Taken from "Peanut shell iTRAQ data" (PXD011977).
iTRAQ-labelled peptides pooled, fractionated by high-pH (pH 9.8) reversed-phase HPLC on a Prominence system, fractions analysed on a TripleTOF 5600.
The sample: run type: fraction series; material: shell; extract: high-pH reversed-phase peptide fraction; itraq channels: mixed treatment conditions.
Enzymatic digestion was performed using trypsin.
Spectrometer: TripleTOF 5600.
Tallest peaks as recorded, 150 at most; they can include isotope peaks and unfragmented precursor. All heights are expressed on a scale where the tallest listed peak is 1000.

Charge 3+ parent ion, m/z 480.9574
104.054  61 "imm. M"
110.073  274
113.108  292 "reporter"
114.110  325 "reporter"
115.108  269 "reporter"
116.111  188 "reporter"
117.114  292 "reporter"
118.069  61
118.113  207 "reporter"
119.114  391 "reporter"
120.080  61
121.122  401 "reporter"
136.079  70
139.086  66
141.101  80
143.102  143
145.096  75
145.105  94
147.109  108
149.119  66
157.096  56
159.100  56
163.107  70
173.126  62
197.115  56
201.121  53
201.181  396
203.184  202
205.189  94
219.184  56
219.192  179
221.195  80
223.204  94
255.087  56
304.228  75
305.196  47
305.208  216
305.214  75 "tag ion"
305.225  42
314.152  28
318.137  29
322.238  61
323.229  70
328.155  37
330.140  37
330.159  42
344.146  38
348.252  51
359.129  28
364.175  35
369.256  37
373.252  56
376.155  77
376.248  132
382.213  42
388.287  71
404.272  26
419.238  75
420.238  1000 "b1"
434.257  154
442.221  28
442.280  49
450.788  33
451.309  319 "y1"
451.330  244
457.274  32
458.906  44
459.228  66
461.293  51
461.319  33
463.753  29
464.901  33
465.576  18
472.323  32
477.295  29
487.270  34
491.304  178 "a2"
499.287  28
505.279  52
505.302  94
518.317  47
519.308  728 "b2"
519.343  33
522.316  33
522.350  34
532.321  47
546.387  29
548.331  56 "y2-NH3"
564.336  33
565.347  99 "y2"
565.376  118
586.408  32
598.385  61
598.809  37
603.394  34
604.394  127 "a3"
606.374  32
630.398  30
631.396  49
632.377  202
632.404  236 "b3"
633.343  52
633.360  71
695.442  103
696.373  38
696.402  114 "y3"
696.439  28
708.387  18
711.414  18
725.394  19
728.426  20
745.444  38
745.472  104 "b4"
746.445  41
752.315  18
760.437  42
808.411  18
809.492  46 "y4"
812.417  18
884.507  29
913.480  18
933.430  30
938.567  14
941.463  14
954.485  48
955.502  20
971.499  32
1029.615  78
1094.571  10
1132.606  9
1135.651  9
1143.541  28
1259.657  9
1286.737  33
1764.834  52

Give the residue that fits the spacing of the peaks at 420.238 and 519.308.
Gap 99.070: valine (V), residue mass 99.068.

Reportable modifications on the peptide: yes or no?
Yes, it bears an iTRAQ 8-plex tag on the N-terminus and an iTRAQ 8-plex tag on K7.

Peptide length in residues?
Residue count: 7.

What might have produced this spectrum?
[iTRAQ8plex]-DVIIMNK[iTRAQ8plex] (secure)

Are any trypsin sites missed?
No, none.

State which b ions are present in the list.
b1, b2, b3 and b4.

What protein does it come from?
Glucose-1-phosphate adenylyltransferase (Ahy_A03g016516, A0A445E3G2), residues 475 to 481; the same sequence is also encoded elsewhere (other genes: 1).